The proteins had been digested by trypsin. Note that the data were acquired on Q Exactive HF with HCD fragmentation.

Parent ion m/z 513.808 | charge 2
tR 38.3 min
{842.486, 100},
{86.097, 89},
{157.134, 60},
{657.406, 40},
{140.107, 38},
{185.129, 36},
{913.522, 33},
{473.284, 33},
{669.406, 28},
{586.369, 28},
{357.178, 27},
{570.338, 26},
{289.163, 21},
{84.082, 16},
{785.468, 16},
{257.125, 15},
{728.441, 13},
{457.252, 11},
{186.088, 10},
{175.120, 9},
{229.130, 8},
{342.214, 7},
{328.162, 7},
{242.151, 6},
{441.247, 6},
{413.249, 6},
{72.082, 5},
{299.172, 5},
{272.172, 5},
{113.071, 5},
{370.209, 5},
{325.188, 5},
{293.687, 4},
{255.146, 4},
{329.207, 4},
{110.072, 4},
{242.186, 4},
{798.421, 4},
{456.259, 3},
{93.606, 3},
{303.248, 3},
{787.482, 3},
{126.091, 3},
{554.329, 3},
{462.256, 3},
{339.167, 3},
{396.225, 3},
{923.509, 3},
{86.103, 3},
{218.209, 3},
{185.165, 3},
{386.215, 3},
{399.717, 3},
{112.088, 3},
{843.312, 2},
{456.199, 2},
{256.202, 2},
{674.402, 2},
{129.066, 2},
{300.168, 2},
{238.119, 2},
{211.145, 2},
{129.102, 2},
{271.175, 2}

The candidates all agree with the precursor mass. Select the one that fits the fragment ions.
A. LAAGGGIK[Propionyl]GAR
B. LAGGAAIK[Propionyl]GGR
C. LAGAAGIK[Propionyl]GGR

B fits best.

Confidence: 90%
Fragment ions: y1 = 175.120; y3 = 289.163; y4 = 473.284; y5 = 586.369; y5^2+ = 293.687; y6 = 657.406; y6^2+ = 329.207; y7 = 728.441; y8 = 785.468; y9 = 842.486; y10 = 913.522; b2 = 185.129; b3 = 242.151; b4 = 299.172; b5 = 370.209; b6 = 441.247; b7 = 554.329; y4-NH3 = 456.259; a2 = 157.134; a4 = 271.175; a5 = 342.214; a6 = 413.249; int. AG = 129.066; int. AGG = 186.088; int. AGGA = 257.125; imm L/I = 86.097; imm R-NH3 = 112.088